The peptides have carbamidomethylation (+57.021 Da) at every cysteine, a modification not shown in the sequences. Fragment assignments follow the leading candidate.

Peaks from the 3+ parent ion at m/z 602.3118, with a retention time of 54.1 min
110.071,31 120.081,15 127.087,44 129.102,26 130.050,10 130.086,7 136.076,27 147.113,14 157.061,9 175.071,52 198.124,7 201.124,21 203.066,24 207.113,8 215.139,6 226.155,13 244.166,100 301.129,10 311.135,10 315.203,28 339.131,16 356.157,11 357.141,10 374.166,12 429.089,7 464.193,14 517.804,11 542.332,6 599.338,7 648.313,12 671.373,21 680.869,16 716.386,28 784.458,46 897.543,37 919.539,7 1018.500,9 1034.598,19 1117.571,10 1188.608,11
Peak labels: y1+ +K 147.11, y2+ +P 244.17, y3+ +A 315.20, y5+ +QV 542.33, y6+ +E 671.37, y7+ +L 784.46, y8+ +L 897.54, y9+ +H 1034.60, y9++ 517.80, y10++ +Y 599.34, y11++ +Y 680.87, y12++ +A 716.39, b3+ +(carb)-DSK 374.17, y1-H2O+ 129.10, y1-NH3+ 130.09, y2-H2O+ 226.16, b3-H2O+ 356.16, b3-NH3+ 357.14, internal YH 301.13, internal YYH 464.19, immonium H 110.07, immonium Y 136.08
Candidate: (carb)-DSKAYYHLLEQVAPK
ID confidence: high
Not ruled out: DSK(carb)AYYHLLEQVAPK (very low)
These differ only in where the modification sits.
Precursor error: -1.1 ppm
Explained intensity: 64%
Bonds covered: 11 of 14
Organism: Homo sapiens
Neutral mass: 1803.914 Da

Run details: The sample comes from Homo sapiens. Digest: trypsin. Tandem mass spectra were obtained by HCD.